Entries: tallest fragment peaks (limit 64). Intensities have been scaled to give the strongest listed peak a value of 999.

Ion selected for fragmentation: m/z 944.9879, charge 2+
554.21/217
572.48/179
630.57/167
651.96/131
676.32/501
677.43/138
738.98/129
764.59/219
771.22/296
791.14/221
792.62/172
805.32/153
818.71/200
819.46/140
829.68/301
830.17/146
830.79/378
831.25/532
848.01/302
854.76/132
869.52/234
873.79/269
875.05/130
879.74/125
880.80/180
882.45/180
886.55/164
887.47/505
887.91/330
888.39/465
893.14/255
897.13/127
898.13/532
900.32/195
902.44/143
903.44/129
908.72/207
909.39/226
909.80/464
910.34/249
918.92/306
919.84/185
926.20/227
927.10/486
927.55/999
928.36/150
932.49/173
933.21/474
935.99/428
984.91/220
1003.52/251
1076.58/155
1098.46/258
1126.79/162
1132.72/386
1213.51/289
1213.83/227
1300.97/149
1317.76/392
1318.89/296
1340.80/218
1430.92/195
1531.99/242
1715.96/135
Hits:
- GHYTIGKEIVDLC(cam)LDR, 99%
Theoretical neutral mass: 1887.9513 Da
Share of listed intensity explained: 28%
Bond coverage: 8 of 15
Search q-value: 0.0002
Neutral mass: 1887.961 Da
Order taken from the database: G1-H2, G6-K7, I9-V10, L12-R16
Identified fragments:
- y5, 676.32
- y6 +D, 791.14
- y8 +IV, 1003.52
- y9 +E, 1132.72
- y11 +GK, 1317.76
- y12 +I, 1430.92
- y13 +T, 1531.99
- y14 2+ +Y, 848.01
- b5, 572.48
- b8 +GKE, 886.55
- b10 +IV, 1098.46
- b11 +D, 1213.51
- b5-H2O, 554.21
- b8-NH3, 869.52
- precursor-H2O 2+, 935.99
- y5 13C, 677.43
- y11 13C, 1318.89

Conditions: The sample is from Arabidopsis thaliana. Sample conditions: strain: Col-0; material: seedlings; time: 12 days growth; extract: Strep-Tactin affinity purification of TST-AGO1 complexes. The proteins underwent trypsin digestion. Fragment spectra were generated by CID and measured on Orbitrap Fusion. Fragment masses are of low resolution, good to about 0.5 m/z.